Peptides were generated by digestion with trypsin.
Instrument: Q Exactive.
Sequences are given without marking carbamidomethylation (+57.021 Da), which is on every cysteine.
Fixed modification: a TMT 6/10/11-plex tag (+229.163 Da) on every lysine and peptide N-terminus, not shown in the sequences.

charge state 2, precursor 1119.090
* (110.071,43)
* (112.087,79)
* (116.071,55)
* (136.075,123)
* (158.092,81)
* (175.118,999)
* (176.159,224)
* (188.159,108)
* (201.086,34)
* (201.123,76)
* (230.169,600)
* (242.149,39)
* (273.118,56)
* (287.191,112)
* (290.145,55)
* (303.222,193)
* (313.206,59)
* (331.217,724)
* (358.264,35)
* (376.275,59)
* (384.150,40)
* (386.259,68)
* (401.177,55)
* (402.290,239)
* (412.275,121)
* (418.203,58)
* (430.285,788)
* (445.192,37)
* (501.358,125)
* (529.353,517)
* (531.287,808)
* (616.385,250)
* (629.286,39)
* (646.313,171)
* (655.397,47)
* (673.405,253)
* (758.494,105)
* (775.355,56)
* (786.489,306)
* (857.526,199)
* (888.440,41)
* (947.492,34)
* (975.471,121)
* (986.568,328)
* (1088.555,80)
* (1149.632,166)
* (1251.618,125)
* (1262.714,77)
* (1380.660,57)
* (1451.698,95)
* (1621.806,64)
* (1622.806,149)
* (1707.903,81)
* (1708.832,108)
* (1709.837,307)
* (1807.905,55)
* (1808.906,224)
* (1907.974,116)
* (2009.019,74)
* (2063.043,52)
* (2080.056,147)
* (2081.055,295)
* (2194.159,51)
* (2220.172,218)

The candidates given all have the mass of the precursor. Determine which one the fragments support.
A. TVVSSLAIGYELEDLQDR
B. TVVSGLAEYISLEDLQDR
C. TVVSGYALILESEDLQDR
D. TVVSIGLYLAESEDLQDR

It is B, TVVSGLAEYISLEDLQDR.

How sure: highly likely
Marked peaks: 175.12 = y(1) +R; 290.15 = y(2) +D; 418.20 = y(3) +Q; 531.29 = y(4) +L; 646.31 = y(5) +D; 775.36 = y(6) +E; 888.44 = y(7) +L; 975.47 = y(8) +S; 1088.56 = y(9) +I; 1251.62 = y(10) +Y; 1380.66 = y(11) +E; 1451.70 = y(12) +A; 1621.81 = y(14) +GL; 1708.83 = y(15) +S; 1807.91 = y(16) +V; 331.22 = b(1) +T; 430.29 = b(2) +V; 529.35 = b(3) +V; 616.39 = b(4) +S; 673.41 = b(5) +G; 786.49 = b(6) +L; 857.53 = b(7) +A; 986.57 = b(8) +E; 1149.63 = b(9) +Y; 1262.71 = b(10) +I; 158.09 = y(1)-NH3; 273.12 = y(2)-NH3; 401.18 = y(3)-NH3; 629.29 = y(5)-NH3; 412.28 = b(2)-H2O; 655.40 = b(5)-H2O; 303.22 = a(1); 402.29 = a(2); 501.36 = a(3); 758.49 = a(6); 201.09 = int. AE; 201.12 = int. IS; 242.15 = int. LQ; 445.19 = int. SLED; 112.09 = immonium R-NH3; 136.08 = immonium Y; 230.17 = whole tag